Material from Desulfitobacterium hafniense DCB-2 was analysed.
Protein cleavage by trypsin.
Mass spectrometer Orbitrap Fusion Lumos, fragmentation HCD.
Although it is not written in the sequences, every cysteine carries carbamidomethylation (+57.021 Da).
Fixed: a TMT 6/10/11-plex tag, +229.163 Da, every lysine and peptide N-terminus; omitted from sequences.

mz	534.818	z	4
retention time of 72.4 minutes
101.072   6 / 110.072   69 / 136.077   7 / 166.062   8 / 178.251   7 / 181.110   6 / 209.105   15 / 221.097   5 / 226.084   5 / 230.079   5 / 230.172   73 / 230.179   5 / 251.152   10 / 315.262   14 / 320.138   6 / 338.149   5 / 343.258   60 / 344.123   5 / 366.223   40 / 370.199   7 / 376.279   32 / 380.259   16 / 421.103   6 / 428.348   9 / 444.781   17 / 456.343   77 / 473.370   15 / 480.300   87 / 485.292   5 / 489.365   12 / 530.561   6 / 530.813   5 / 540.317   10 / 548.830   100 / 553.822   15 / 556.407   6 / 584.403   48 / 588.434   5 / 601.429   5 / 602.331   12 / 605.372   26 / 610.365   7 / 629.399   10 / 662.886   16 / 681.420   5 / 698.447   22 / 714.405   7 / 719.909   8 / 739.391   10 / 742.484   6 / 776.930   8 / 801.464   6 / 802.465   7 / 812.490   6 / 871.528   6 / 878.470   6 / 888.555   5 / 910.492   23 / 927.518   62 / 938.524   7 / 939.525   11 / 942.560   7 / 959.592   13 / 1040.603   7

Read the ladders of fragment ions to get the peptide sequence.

The precursor appears at m/z 534.818 with charge 4+; its neutral mass is 2135.243 Da.

y series | from C-terminus | start H2O + H+ (19.018):
y1 376.279: +357.261 = K(+229.16)
y 888.555: +512.276 = a gap of unknown composition
y 959.592: +71.037 = A
Gap between the last y ion and the whole peptide (MH+): 1176.66 = a gap of unknown composition

From a start of one proton (1.007), the b ions read from the N-terminal end:
b1 343.258: +342.251 = L/I with the terminal +229.16
b2 456.343: +113.085 = L/I
b3 584.403: +128.060 = Q
b4 698.447: +114.044 = N
b5 812.490: +114.043 = N
b6 927.518: +115.028 = D
b7 1040.603: +113.085 = L/I

The complement of y 959.592 lies 137.06 from b 1040.603: H

What the steps support is LLQNNDLHA(512.276 Da)K; they leave the rest open. L is written for L/I.

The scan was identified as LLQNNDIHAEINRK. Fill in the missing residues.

- EINR: calculated 512.271, observed 512.276
The peptide's calculated mass is 2135.222 Da.

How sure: 99%
Assigned peaks: 101.07 (Imm-Q), 110.07 (Imm-H), 181.11 (HA-CO internal), 209.11 (HA internal), 230.08 (ND internal), 230.17 (whole tag), 251.15 (IH internal), 315.26 (a(1)), 320.14 (HAE-H2O internal), 338.15 (HAE internal), 343.26 (b(1)), 344.12 (NND internal), 366.22 (y(7)+++), 376.28 (y(1)), 380.26 (y(4)++), 428.35 (a(2)), 444.78 (y(5)++), 456.34 (b(2)), 480.30 (y(6)++), 530.56 (p-NH3++++), 530.81 (p-NH3++++ iso1), 540.32 (y(7)-NH3++), 548.83 (y(7)++), 556.41 (a(3)), 584.40 (b(3)), 605.37 (y(8)++), 629.40 (y(3)-NH3), 662.89 (y(9)++), 681.42 (b(4)-NH3), 698.45 (b(4)), 719.91 (y(10)++), 742.48 (y(4)-NH3), 776.93 (y(11)++), 812.49 (b(5)), 871.53 (y(5)-NH3), 888.56 (y(5)), 910.49 (b(6)-NH3), 927.52 (b(6)), 942.56 (y(6)-NH3), 959.59 (y(6)), 1040.60 (b(7))